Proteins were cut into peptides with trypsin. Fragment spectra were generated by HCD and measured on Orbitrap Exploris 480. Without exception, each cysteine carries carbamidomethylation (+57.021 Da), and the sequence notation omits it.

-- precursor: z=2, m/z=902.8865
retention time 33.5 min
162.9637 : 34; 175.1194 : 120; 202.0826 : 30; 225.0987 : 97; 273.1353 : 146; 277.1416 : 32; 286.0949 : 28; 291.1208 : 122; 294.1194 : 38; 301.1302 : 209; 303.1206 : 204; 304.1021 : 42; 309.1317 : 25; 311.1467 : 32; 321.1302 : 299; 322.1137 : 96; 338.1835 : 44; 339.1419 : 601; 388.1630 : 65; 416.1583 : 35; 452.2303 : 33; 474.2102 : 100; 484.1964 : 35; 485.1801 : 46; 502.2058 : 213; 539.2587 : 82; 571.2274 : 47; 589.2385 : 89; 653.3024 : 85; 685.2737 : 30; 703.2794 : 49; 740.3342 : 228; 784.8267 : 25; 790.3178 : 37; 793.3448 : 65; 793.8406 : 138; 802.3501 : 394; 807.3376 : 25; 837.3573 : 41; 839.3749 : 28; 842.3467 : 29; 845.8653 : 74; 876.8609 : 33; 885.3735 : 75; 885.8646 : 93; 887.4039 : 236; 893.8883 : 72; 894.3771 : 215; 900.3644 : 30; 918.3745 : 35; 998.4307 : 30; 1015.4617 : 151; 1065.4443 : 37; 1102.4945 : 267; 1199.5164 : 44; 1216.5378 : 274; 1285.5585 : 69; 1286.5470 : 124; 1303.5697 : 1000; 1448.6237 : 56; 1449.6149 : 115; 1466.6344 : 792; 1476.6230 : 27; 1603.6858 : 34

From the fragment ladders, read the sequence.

The precursor ion at m/z 902.8865 carries charge 2+, so its neutral mass is 1803.758 Da.

y-ion series, C-terminus onward, starting at 19.018 (water plus a proton):
y1 175.1194: +156.1016 = R
y2 338.1835: +163.0641 = Y
y3 452.2303: +114.0468 = N
y4 539.2587: +87.0284 = S
y5 653.3024: +114.0437 = N
y6 740.3342: +87.0318 = S
y7 887.4039: +147.0697 = F
y8 1015.4617: +128.0578 = Q
y9 1102.4945: +87.0328 = S
y10 1216.5378: +114.0433 = N
y11 1303.5697: +87.0319 = S
y12 1466.6344: +163.0647 = Y
y13 1603.6858: +137.0514 = H
Whole peptide (MH+) minus the last y ion: 201.08 = possibly N + S (order not shown)

b ions: N-terminus first, starting mass one proton (1.007):
b2 202.0826: +201.0753 = possibly N + S (order not shown)
b3 339.1419: +137.0593 = H
b4 502.2058: +163.0639 = Y
b5 589.2385: +87.0327 = S
b6 703.2794: +114.0409 = N
b7 790.3178: +87.0384 = S
b8 918.3745: +128.0567 = Q
b9 1065.4443: +147.0698 = F

These steps get as far as {201.0753}HYSNSQFSNSNYR, leaving the gaps open.

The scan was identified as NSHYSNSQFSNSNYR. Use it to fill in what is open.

201.0753 Da is NS, whose residues add up to 201.075.
The whole peptide comes to 1803.756 Da, against 1803.758 measured.

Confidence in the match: confident
Marked peaks: y1 = 175.1194 | b2 = 202.0826 | int SH = 225.0987 | int HY-CO = 273.1353 | int HY = 301.1302 | a3 = 311.1467 | b3-H2O = 321.1302 | b3-NH3 = 322.1137 | y2 = 338.1835 | b3 = 339.1419 | int SHY = 388.1630 | y3 = 452.2303 | a4 = 474.2102 | b4-H2O = 484.1964 | b4-NH3 = 485.1801 | b4 = 502.2058 | y4 = 539.2587 | b5-H2O = 571.2274 | b5 = 589.2385 | y5 = 653.3024 | b6-H2O = 685.2737 | b6 = 703.2794 | y6 = 740.3342 | b7 = 790.3178 | y13-H2O^2 = 793.3448 | y13-NH3^2 = 793.8406 | y13^2 = 802.3501 | y14-NH3^2 = 837.3573 | y14^2 = 845.8653 | y7 = 887.4039 | precursor-H2O^2 = 893.8883 | precursor-NH3^2 = 894.3771 | b8-H2O = 900.3644 | b8 = 918.3745 | y8-NH3 = 998.4307 | y8 = 1015.4617 | b9 = 1065.4443 | y9 = 1102.4945 | y10-NH3 = 1199.5164 | y10 = 1216.5378 | y11-H2O = 1285.5585 | y11-NH3 = 1286.5470 | y11 = 1303.5697 | y12-H2O = 1448.6237 | y12-NH3 = 1449.6149 | y12 = 1466.6344 | y13 = 1603.6858